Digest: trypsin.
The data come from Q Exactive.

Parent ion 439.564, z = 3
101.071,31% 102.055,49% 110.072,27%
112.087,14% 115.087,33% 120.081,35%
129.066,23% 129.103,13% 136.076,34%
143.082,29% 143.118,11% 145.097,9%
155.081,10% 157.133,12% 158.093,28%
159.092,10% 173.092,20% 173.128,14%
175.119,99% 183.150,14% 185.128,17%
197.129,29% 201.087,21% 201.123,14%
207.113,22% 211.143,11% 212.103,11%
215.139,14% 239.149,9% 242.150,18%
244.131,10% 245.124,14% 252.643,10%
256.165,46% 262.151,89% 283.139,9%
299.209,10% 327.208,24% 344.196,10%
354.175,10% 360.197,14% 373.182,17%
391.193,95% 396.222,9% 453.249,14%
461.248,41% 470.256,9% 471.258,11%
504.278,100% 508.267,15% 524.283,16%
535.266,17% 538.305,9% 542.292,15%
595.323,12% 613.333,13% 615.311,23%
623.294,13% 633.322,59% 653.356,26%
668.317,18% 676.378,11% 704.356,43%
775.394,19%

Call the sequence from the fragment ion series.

Precursor record: m/z 439.564 | charge 3+ | neutral mass 1315.670 Da.

Start at 19.018 (water plus a proton) and follow the y series from the C-terminus:
y1 175.119: +156.101 = R
y2 262.151: +87.032 = S
y3 391.193: +129.042 = E
y4 504.278: +113.085 = L/I
y5 633.322: +129.044 = E
y6 704.356: +71.034 = A
y7 775.394: +71.038 = A
From: last y ion; to: whole peptide (MH+); difference: 541.28 = an open gap

Start at 1.007 (a proton) and follow the b series from the N-terminus:
b? 129.066: +128.059 = possibly Q, or A + G
b? 242.150: +113.084 = L/I
b? 471.258: +229.108 = possibly Q + T
b? 542.292: +71.034 = A
b? 613.333: +71.041 = A

Together the steps give {128.059}L{229.108}AAAELESR, with each open stretch written as its mass. L = Leu or Ile.

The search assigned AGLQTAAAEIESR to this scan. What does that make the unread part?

- AG: calculated 128.059, observed 128.059
- QT: calculated 229.106, observed 229.108
Its calculated mass is 1315.673 Da, and the precursor gives 1315.670.

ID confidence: 0.99
Peak labels: 504.28 is y4, 175.12 is y1, 391.19 is y3, 262.15 is y2, 633.32 is y5, 102.06 is immonium E, 704.36 is y6, 115.09 is AA-CO internal, 101.07 is a2, 143.08 is AA internal, 158.09 is y1-NH3, 129.07 is b2, 615.31 is y5-H2O, 201.09 is AE internal, 173.09 is TA internal, 775.39 is y7, 242.15 is b3, 373.18 is y3-H2O, 524.28 is b6-H2O, 542.29 is b6, 112.09 is immonium R-NH3, 245.12 is y2-NH3, 453.25 is b5-H2O, 613.33 is b7, 595.32 is b7-H2O, 471.26 is b5, 244.13 is y4-NH3 2+, 252.64 is y4 2+, 155.08 is TA-H2O internal, 145.10 is TA-CO internal